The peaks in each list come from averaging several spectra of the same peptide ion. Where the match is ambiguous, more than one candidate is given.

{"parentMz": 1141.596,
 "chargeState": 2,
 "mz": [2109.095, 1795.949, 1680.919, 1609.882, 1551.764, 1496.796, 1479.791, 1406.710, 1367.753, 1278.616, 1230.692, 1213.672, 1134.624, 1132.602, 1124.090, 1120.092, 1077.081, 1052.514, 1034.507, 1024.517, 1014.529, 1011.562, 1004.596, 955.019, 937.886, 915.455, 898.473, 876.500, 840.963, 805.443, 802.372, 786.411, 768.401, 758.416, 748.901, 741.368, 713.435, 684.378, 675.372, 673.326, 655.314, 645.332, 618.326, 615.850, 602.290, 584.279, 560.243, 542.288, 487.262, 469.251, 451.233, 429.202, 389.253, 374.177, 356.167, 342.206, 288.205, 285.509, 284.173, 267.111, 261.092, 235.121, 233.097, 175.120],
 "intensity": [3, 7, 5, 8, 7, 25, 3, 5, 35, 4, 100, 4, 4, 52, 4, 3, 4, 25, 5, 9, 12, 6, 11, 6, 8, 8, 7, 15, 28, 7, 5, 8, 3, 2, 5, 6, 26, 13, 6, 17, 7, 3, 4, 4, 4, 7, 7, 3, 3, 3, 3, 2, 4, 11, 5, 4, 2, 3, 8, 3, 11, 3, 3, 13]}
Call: EMLLDAIEHPEKYPNLTIR
ID confidence: very strong, 99%
Competing matches: nothing close
Modifications: none
Formula: C102H164N26O31S
Intensity explained: 88%
Cleavages seen: 15 of 18
Protein match: PFL-like enzyme TdcE (tdcE, P42632)
Position in protein: 718-736
Taxon: Escherichia coli
Peak annotations:
  175.120 y1
  233.097 a2
  235.121 internal-HP
  261.092 b2
  267.111 internal-EH
  288.205 y2
  342.206 internal-LLD
  356.167 b3-H2O
  374.177 b3
  389.253 y3
  429.202 internal-DAIE
  451.233 internal-AIEH
  469.251 b4-H2O
  487.262 b4
  584.279 b5-H2O
  602.290 b5
  615.850 y10²⁺
  645.332 a6
  655.314 b6-H2O
  673.326 b6
  675.372 y11-H2O²⁺
  684.378 y11²⁺
  713.435 y6
  748.901 y12²⁺
  758.416 a7
  768.401 b7-H2O
  786.411 b7
  805.443 y13²⁺
  840.963 y14²⁺
  876.500 y7
  898.473 y15²⁺
  915.455 b8
  955.019 y16²⁺
  1004.596 y8
  1011.562 y17²⁺
  1024.517 a9
  1034.507 b9-H2O
  1052.514 b9
  1077.081 y18²⁺
  1132.602 precursor-H2O²⁺
  1213.672 y10-NH3
  1230.692 y10
  1278.616 b11
  1367.753 y11
  1406.710 b12
  1496.796 y12
  1551.764 b13-H2O
  1609.882 y13
  1680.919 y14
  1795.949 y15

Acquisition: Taxon: Escherichia coli. Fragmentation: HCD.